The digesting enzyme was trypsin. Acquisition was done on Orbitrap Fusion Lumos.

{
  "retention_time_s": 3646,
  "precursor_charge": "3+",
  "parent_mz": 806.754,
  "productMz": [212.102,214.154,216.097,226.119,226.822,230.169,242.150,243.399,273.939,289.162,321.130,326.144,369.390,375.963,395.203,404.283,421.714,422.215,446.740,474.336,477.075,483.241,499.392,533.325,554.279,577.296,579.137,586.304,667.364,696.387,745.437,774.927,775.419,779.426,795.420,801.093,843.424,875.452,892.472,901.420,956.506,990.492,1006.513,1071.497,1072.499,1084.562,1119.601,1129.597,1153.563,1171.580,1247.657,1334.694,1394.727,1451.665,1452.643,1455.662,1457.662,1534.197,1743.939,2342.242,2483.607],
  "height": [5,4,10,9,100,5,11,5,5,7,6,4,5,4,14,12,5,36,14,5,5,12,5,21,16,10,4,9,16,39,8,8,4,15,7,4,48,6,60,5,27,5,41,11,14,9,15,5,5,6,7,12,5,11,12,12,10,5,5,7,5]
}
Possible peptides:
* [TMTpro]-VEYM[Oxidation]LQSQINPQLAGHGGR: 99%
Chemical formula: C98[13C]7H169N29[15N]2O32S | Neutral mass: 2417.240 Da
Ion assignments:
int. NP	212.10
int. LQ-CO	214.15
int. QS	216.10
int. PQ	226.12
int. LQ	242.15
y3	289.16
b1	404.28
y9^2+	446.74
y5	483.24
b2	533.33
y6	554.28
y7	667.36
b3	696.39
b4-CH4SO	779.43
y8	795.42
b4	843.42
y9-NH3	875.45
y9	892.47
b5	956.51
y10	1006.51
b6	1084.56
y11	1119.60
y12	1247.66
y13	1334.69
b9-H2O	1394.73